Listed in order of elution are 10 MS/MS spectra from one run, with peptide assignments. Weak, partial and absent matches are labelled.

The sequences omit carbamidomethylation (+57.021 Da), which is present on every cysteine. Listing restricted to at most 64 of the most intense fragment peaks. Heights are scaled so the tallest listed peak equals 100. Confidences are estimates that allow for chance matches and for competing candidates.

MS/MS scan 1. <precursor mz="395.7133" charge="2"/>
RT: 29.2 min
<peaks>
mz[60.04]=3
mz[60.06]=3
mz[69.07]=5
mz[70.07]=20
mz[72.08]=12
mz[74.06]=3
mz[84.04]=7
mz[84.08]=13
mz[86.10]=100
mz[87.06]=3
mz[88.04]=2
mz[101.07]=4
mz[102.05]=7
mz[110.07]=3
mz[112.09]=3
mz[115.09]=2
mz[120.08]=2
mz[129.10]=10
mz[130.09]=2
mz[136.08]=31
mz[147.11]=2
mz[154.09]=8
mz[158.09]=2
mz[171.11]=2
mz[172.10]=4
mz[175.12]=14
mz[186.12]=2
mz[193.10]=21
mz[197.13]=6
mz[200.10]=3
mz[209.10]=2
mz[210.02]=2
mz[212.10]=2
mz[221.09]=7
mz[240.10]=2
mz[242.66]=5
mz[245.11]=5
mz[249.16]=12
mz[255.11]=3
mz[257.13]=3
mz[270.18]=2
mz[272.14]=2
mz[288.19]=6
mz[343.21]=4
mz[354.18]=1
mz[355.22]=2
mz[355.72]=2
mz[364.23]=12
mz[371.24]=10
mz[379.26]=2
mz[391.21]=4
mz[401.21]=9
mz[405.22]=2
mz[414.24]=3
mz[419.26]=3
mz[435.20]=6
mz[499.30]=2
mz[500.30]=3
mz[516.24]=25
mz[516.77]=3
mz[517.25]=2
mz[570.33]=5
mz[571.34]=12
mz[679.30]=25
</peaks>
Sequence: GYAQPVR
Assignment confidence: very likely
Next best: -
PTMs: none
Peak annotations: {"70.07": "imm. P", "72.08": "imm. V", "84.04": "imm. Q-NH3", "101.07": "imm. Q", "112.09": "imm. R-NH3", "136.08": "imm. Y", "158.09": "y(1)-NH3", "175.12": "y(1)", "193.10": "a(2)", "221.09": "b(2)", "371.24": "y(3)", "499.30": "y(4)", "570.33": "y(5)"}

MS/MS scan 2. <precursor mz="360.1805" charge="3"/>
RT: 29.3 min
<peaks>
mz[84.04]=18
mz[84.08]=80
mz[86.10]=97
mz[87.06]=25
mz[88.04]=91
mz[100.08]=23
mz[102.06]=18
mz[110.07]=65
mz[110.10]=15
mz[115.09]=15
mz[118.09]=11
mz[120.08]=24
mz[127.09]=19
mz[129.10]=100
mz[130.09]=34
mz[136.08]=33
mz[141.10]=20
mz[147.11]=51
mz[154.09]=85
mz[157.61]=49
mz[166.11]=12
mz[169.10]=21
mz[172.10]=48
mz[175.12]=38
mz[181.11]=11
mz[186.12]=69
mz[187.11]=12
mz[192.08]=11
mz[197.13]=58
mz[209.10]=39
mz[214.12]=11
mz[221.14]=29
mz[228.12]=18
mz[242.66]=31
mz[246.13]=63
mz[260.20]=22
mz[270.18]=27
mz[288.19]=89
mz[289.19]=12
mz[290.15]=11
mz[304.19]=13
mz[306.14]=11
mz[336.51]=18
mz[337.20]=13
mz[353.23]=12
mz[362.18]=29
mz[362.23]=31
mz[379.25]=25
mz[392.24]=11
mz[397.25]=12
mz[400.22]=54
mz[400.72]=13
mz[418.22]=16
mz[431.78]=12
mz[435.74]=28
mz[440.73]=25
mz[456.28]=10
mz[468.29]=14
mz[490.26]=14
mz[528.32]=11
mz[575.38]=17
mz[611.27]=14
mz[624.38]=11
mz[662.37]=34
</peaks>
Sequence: none found

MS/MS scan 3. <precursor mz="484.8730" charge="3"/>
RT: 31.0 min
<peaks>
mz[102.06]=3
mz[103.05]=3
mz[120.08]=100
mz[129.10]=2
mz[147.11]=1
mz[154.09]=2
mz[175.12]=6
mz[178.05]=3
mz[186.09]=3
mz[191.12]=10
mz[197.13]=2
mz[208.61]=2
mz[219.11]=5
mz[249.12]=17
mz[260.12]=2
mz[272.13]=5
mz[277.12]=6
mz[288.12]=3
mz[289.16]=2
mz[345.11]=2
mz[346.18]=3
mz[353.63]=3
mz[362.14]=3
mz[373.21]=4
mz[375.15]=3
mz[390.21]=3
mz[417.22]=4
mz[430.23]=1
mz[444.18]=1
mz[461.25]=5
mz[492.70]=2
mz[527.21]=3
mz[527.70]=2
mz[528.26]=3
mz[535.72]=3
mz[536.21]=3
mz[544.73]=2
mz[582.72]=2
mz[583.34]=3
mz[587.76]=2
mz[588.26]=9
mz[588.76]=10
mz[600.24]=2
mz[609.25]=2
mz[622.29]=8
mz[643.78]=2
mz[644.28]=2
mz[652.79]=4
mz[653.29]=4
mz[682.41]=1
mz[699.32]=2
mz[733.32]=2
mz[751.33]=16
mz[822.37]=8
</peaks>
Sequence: unidentified

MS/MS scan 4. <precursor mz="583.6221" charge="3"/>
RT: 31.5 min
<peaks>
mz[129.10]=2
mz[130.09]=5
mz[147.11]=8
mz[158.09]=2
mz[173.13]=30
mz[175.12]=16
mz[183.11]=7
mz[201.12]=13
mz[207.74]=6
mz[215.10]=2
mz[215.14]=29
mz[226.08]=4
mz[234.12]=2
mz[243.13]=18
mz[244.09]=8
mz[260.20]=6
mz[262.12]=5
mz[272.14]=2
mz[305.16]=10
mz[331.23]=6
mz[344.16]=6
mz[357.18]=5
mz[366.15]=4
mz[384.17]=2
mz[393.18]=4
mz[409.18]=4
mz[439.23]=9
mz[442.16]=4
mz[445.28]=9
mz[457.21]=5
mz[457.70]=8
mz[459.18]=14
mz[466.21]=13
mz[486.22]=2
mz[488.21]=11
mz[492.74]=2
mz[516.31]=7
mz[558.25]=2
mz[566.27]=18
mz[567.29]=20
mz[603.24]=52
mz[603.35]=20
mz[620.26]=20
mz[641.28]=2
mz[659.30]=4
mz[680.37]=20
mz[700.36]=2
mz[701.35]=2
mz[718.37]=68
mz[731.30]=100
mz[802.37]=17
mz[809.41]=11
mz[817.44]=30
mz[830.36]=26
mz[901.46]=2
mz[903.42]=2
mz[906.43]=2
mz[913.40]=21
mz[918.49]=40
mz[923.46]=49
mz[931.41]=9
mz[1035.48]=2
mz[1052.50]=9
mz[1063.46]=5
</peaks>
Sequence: unassigned
Part of the spectrum fits: DRTDDQVTVDSANAIK/3 at m/z 583.28, with y(1) 147.11, y(2) 260.20, b(2) 272.14, y(3) 331.23, y(4) 445.28, b(4) 488.21, y(5) 516.31, b(5) 603.24, y(6) 603.35, y(7) 718.37, b(6) 731.30, y(8) 817.44, b(7) 830.36, y(9) 918.49, b(8) 931.41

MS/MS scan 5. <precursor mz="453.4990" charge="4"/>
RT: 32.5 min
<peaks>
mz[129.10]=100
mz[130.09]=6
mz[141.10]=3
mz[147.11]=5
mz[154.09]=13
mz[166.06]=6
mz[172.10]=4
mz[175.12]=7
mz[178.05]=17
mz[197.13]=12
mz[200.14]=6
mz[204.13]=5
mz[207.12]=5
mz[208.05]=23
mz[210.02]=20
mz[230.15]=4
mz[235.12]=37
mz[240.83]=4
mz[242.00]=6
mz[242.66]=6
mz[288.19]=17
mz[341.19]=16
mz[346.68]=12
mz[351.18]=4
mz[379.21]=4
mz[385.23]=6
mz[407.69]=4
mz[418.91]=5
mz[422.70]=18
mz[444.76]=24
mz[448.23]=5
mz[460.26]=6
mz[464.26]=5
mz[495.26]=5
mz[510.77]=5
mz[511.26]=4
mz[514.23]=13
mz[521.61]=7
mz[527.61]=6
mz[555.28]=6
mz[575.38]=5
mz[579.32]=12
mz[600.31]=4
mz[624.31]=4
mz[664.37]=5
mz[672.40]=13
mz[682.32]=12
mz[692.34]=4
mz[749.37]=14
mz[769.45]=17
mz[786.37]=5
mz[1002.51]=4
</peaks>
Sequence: unknown

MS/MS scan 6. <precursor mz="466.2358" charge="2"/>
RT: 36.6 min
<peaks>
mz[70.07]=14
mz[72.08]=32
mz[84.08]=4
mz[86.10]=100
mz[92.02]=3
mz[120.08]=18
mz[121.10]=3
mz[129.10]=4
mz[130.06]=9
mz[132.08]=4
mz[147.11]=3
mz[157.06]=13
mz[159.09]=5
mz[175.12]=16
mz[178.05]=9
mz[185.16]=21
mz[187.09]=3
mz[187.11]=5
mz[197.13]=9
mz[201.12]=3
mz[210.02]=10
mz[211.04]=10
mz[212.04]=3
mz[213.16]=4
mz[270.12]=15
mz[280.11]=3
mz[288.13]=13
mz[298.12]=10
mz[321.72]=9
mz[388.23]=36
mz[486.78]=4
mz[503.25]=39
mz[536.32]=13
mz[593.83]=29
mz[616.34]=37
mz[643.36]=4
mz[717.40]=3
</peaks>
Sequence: EWLDGGVR
Assignment confidence: very likely
Next best: -
PTMs: none
Peak annotations: {"72.08": "imm. V", "86.10": "imm. L/I", "159.09": "imm. W", "175.12": "y(1)", "288.13": "a(2)", "298.12": "b(2)-H2O", "388.23": "y(4)", "503.25": "y(5)", "616.34": "y(6)"}

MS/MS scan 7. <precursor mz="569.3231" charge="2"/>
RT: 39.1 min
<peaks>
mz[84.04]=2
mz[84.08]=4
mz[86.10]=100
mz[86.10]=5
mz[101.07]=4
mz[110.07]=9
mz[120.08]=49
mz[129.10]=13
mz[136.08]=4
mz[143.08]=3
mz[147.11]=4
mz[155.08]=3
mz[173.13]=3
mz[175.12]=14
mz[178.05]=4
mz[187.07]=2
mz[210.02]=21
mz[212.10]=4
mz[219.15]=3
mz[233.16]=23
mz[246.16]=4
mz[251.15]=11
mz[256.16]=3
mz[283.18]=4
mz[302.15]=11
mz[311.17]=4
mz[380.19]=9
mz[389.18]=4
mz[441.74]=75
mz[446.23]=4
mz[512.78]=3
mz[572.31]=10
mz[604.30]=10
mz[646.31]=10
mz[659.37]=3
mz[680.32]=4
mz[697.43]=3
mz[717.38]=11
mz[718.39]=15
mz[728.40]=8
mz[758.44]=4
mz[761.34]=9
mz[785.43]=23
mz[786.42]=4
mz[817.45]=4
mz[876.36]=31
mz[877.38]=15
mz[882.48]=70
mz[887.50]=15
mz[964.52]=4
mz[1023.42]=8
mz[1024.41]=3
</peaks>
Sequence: AAIPGGVNSPVR
Assignment confidence: very likely
Next best: -
PTMs: none
Peak annotations: {"86.10": "imm. L/I", "143.08": "b(2)", "155.08": "int. PG", "175.12": "y(1)", "212.10": "int. PGG", "256.16": "b(3)", "311.17": "int. PGGV", "441.74": "y(9)++", "572.31": "y(5)", "728.40": "y(7)", "785.43": "y(8)", "882.48": "y(9)"}

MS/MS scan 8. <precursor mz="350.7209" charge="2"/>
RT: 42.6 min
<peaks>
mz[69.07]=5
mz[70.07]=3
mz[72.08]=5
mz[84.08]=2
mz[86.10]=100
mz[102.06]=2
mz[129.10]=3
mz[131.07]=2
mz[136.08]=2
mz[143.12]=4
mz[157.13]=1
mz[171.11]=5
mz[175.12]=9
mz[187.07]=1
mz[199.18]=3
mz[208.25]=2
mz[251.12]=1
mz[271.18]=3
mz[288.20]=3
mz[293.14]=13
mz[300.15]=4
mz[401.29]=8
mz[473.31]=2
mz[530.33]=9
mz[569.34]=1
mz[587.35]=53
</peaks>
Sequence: not identified

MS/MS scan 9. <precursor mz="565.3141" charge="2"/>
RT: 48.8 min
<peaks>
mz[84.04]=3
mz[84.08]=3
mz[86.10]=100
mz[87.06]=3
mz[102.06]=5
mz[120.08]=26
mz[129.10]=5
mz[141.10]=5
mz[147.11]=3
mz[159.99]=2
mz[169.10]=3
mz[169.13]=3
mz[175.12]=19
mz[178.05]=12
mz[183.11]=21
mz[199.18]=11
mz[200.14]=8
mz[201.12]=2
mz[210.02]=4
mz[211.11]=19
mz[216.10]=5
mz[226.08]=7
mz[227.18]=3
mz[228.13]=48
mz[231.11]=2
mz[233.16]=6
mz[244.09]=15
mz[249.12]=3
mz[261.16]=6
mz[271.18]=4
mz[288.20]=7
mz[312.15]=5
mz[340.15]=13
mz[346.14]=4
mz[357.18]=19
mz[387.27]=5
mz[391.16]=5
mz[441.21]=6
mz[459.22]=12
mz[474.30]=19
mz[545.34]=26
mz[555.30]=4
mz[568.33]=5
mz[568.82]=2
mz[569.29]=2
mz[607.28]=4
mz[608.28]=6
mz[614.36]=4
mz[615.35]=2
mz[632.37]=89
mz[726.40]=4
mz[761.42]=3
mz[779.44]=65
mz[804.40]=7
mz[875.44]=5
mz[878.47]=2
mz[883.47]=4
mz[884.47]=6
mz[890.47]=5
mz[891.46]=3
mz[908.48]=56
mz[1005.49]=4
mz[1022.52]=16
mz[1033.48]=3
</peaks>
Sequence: no peptide assigned

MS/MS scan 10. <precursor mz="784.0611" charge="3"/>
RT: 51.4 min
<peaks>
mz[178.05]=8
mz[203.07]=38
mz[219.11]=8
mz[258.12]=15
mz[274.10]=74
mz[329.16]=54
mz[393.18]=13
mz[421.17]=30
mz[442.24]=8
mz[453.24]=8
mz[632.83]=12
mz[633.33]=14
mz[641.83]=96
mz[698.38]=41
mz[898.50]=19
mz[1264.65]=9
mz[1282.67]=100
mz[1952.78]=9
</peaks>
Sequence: unknown

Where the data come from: The sample was prepared from Amycolatopsis mediterranei S699. The peptides come from proteins digested with trypsin. The measurements were made on Q Exactive.